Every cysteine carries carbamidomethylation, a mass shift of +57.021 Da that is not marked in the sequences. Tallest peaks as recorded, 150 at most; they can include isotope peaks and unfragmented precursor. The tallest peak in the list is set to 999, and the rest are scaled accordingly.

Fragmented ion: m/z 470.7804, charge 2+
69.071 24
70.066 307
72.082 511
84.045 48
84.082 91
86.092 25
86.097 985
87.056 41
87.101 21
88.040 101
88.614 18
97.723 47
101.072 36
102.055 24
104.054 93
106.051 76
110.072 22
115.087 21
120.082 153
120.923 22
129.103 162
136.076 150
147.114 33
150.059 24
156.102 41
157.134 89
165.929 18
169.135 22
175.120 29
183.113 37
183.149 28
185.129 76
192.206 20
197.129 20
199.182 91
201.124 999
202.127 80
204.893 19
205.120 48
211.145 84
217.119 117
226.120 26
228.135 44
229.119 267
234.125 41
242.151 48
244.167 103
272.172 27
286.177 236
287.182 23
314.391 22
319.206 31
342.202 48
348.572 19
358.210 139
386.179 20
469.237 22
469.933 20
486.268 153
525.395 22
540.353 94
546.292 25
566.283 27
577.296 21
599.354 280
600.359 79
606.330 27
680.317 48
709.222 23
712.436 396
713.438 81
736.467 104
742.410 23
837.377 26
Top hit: DIILQNPK - very high, 99%
Modifications: none | Molecular formula: C42H73N11O13 | Theoretical neutral mass: 939.5389 Da | Error: +7.8 ppm | Cleavages seen: 6 of 7 | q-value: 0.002 | Observed mass: 939.546 Da | Specificity: one end was not made by the enzyme
Identified fragments:
147.11  y1 +K
244.17  y2 +P
358.21  y3 +N
486.27  y4 +Q
599.35  y5 +L
712.44  y6 +I
229.12  b2 +DI
342.20  b3 +I
129.10  y1-H2O
88.04  a1
201.12  a2
242.15  internal LQ
70.07  immonium P
84.05  immonium Q-NH3
84.08  immonium K-NH3
86.10  immonium L/I
87.06  immonium N
101.07  immonium Q
87.10  immonium L/I M+1
202.13  a2 M+1
600.36  y5 M+1
713.44  y6 M+1

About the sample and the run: The sample derives from Nematostella vectensis. Sample details: material: whole polyps (3 females pooled); strain: North Carolina population; treatment: control (20 °C, normal conditions). Protein digestion was performed with trypsin. Acquired on Q Exactive with HCD.